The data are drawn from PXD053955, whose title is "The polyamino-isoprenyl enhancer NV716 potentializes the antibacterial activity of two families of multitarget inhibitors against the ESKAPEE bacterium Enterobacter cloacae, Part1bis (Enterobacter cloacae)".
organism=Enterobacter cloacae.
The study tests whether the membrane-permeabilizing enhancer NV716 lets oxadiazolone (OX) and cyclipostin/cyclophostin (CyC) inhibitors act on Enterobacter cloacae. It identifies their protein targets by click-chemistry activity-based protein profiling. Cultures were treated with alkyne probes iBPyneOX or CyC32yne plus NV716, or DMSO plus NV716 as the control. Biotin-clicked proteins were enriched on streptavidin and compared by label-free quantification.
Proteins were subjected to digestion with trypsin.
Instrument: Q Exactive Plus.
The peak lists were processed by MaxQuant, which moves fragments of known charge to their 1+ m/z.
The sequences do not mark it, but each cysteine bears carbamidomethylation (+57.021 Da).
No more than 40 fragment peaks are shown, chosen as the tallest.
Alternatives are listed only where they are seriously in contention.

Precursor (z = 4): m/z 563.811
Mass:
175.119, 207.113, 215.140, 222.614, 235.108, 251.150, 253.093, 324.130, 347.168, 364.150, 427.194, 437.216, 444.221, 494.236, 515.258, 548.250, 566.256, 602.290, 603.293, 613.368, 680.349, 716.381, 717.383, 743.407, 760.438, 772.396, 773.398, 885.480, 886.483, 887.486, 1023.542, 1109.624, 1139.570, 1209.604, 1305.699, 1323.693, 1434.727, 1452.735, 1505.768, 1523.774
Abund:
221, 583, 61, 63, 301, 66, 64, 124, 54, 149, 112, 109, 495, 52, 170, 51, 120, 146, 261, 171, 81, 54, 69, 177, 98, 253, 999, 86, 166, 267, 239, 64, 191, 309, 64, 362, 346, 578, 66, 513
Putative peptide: KLNSAVFPSAQGGPLM[Oxidation]HVIAAK (confidence 60%)
Observed mass: 2251.215 Da
Matched peaks:
1109.624 y_11
613.368 b_6
760.438 b_7
743.407 b_7-NH3